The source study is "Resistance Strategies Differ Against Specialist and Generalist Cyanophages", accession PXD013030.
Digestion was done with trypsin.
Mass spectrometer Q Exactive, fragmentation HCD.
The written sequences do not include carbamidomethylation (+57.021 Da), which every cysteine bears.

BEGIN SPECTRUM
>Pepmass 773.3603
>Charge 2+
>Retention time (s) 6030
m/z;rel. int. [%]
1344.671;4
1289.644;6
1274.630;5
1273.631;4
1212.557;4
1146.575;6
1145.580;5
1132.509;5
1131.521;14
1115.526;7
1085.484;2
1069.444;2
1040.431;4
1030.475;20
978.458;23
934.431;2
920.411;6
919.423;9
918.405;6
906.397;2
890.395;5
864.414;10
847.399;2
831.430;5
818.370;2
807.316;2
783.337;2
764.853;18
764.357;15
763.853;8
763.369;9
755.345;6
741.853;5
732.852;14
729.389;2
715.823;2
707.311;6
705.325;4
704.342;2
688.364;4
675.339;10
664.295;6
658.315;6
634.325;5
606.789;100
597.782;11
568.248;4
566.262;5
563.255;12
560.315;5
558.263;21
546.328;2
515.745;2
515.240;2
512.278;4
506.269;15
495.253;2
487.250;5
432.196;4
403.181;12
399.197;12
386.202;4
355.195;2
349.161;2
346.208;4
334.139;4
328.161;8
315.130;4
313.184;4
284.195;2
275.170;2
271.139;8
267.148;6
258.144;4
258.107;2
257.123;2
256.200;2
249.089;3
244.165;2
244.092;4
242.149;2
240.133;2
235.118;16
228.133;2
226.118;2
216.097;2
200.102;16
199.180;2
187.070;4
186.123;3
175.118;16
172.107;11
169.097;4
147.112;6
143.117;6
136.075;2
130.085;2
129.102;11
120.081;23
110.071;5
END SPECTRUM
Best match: FADPHNTEQPFSR (prob. 99%)
PTMs: none
Formula: C68H96N20O22
Monoisotopic mass: 1544.7008 Da
Mass error: +3.4 ppm
Intensity explained: 48%
Backbone bonds with an ion: 9 of 12
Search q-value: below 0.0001
Precursor neutral mass: 1544.706 Da
Residues whose order the peaks leave open: F1-A2, P10-S12
Peak identities:
175.118: y(1)
506.269: y(4)
634.325: y(5)
763.369: y(6)
864.414: y(7)
978.458: y(8)
1115.526: y(9)
558.263: y(9)²⁺
1212.557: y(10)
606.789: y(10)²⁺
664.295: y(11)²⁺
334.139: b(3)
568.248: b(5)
783.337: b(7)
1040.431: b(9)
847.399: y(7)-NH3
597.782: y(10)-H2O²⁺
755.345: a(7)
764.357: precursor-H2O²⁺
187.070: internal AD
216.097: internal NT
226.118: internal QP
235.118: internal PH
258.107: internal EQ
349.161: internal PHN
707.311: internal PHNTEQ
110.071: imm(H)
120.081: imm(F)
764.853: precursor-H2O²⁺+i